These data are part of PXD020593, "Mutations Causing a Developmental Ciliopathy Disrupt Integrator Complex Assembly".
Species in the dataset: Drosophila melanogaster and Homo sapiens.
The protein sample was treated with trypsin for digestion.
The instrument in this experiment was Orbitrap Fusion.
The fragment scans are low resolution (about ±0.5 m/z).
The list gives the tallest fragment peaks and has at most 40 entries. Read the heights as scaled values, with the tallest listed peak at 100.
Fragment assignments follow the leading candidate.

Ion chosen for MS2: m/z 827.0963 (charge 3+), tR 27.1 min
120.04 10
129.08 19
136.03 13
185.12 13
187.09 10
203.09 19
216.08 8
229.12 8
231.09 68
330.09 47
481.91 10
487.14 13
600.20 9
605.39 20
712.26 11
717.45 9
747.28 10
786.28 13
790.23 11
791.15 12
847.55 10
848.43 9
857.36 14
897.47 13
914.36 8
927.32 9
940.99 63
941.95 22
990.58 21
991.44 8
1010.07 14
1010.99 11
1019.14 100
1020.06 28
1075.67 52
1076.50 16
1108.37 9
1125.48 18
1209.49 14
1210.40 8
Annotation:
m/z 187.09: y(3) 2+ +TPR
m/z 487.14: y(4) +N
m/z 600.20: y(5) +I
m/z 786.28: y(6) +W
m/z 857.36: y(7) +A
m/z 747.28: y(12) 2+
m/z 790.23: y(13) 2+ +S
m/z 897.47: y(15) 2+ +VD
m/z 940.99: y(16) 2+ +S
m/z 990.58: y(17) 2+ +V
m/z 1019.14: y(18) 2+ +G
m/z 1075.67: y(19) 2+ +I
m/z 717.45: y(19) 3+
m/z 1125.48: y(20) 2+ +V
m/z 231.09: b(2) +TE
m/z 330.09: b(3) +V
m/z 847.55: b(16) 2+
m/z 1010.07: y(18)-H2O 2+
m/z 203.09: a(2)
m/z 120.04: imm(F)
Best hit: TEVIGVSVDSHFTHLAWINTPR
Conf.: high, 99%
Calculated mass: 2478.2656 Da
Precursor error: +0.6 ppm
Matched intensity: 67%
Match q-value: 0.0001
Protein match: thioredoxin-dependent peroxiredoxin (Prx4, Q9V3Q4)
Protein positions: 114-135
Organism: Drosophila melanogaster